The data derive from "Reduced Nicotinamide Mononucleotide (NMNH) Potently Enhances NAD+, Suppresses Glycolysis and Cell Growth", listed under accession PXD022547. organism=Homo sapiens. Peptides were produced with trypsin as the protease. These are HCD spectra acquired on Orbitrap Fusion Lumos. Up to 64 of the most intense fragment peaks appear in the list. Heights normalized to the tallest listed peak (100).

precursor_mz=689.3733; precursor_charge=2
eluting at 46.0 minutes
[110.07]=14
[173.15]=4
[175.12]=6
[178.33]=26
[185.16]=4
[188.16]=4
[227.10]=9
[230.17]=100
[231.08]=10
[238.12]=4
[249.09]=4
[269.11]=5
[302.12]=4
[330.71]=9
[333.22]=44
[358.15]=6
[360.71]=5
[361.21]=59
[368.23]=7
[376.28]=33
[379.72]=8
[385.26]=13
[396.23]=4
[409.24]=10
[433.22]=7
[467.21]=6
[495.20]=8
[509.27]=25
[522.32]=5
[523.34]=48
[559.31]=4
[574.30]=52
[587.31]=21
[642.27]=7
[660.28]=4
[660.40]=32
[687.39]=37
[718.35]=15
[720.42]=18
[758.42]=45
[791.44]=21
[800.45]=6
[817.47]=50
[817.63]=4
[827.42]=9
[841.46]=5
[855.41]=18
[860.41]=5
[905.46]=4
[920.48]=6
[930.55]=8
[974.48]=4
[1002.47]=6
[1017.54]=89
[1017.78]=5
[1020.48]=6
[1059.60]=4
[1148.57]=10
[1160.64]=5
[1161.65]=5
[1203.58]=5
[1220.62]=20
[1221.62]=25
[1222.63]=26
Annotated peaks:
| m/z | ion |
|---|---|
| 376.28 | y1 +K[TMT6plex] |
| 523.34 | y2 +F |
| 660.40 | y3 +H |
| 791.44 | y4 +M |
| 396.23 | y4++ |
| 920.48 | y5 +E |
| 1017.54 | y6 +P |
| 509.27 | y6++ |
| 361.21 | b1 +[TMT6plex]-M |
| 587.31 | b3 +PE |
| 718.35 | b4 +M |
| 855.41 | b5 +H |
| 1002.47 | b6 +F |
| 333.22 | a1 |
| 559.31 | a3 |
| 827.42 | a5 |
| 974.48 | a6 |
| 227.10 | PE internal |
| 269.11 | MH internal |
| 358.15 | PEM internal |
| 495.20 | PEMH internal |
| 642.27 | PEMHF internal |
| 110.07 | imm H |
| 230.17 | tag ion |
Possible sequences:
  [TMT6plex]-MPEMHFK[TMT6plex] (confident)
Modifications: a TMT 6/10/11-plex tag on the N-terminus and a TMT 6/10/11-plex tag on K7 | Molecular formula: C57[13C]8H102N12[15N]2O14S2 | Calculated monoisotopic mass: 1376.7350 Da | Precursor error: -2.2 ppm | Bonds covered: 6 of 6 | Residues whose order the peaks leave open: none
Likely co-fragmented peptide: [TMT6plex]-AASDIAM[Oxidation]TELPPTHPIR, charge 3, m/z 689.04; its peaks: y1 175.12, y3 385.26, y4 522.32, b4 574.30, b5 687.39, y6 720.42, b6 758.42, y7 817.47, b7 905.46, y8 930.55, y10 1160.64